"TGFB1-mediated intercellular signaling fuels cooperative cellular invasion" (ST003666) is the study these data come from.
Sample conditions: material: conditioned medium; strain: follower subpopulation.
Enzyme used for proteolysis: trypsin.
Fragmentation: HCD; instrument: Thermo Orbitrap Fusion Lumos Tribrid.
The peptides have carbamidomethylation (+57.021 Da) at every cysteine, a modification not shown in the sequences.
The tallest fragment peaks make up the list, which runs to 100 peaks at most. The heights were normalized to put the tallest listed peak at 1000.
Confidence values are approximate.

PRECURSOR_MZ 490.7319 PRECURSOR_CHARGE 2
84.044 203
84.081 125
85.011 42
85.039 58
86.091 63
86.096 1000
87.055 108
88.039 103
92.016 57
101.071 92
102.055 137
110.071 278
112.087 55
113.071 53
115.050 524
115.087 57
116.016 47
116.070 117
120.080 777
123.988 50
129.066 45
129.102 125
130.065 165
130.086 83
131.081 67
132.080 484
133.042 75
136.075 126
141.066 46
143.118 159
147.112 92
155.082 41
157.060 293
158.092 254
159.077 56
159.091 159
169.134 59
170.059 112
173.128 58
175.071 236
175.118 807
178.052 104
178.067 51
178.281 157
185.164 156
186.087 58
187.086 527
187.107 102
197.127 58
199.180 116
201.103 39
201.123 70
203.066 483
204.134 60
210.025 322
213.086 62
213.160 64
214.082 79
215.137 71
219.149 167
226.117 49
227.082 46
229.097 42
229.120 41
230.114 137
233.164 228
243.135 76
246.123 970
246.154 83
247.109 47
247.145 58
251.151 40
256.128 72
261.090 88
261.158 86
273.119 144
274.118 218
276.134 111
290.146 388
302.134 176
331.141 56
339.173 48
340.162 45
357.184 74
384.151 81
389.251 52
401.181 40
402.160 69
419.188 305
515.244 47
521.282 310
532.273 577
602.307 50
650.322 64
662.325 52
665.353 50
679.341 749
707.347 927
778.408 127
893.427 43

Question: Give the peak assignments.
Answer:
175.118 y1 +R
246.154 y2 +A
521.282 y4 +FQ
650.322 y5 +E
707.347 y6 +G
893.427 y7 +W
274.118 b2 +SW
331.141 b3 +G
158.092 y1-NH3
357.184 y3-NH3
246.123 a2
84.044 E-H2O immonium
101.071 Q immonium
102.055 E immonium
112.087 R-NH3 immonium
120.080 F immonium
159.091 W immonium

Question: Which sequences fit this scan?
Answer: SWGEFQAR - 99%